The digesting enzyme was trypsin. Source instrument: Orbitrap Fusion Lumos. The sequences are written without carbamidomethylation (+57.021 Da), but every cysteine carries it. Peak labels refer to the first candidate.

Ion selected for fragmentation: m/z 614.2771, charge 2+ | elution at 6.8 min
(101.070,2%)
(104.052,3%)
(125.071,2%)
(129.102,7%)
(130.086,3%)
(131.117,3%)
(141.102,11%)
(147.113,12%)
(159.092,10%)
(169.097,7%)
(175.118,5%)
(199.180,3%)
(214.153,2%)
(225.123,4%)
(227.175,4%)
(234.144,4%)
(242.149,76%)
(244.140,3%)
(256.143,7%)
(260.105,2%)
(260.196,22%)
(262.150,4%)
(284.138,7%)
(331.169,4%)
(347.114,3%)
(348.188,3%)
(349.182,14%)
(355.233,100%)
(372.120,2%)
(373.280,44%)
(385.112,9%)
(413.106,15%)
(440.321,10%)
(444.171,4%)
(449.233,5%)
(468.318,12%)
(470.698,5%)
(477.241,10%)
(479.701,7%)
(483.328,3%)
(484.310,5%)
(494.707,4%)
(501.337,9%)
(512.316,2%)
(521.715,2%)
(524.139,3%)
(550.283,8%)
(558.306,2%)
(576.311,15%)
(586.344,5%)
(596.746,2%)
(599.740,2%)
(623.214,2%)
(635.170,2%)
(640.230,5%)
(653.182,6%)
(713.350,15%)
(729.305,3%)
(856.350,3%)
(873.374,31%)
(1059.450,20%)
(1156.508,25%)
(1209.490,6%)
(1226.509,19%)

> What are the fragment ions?
y1-H2O 129.102
y1-NH3 130.086
a2 141.102
y1 147.113
imm. W 159.092
b2 169.097
y2 234.144
y3 348.188
internal PWC 444.171
y4 449.233
y8-NH3^2+ 521.715
y5 550.283
y6 713.350
y7-NH3 856.350
y7 873.374
y8 1059.450
y9 1156.508

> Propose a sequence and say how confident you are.
APWCYTTNSK (0.99)

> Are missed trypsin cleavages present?
None present.

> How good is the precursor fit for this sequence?
With a calculated m/z of 614.2768, the error comes to +0.5 ppm.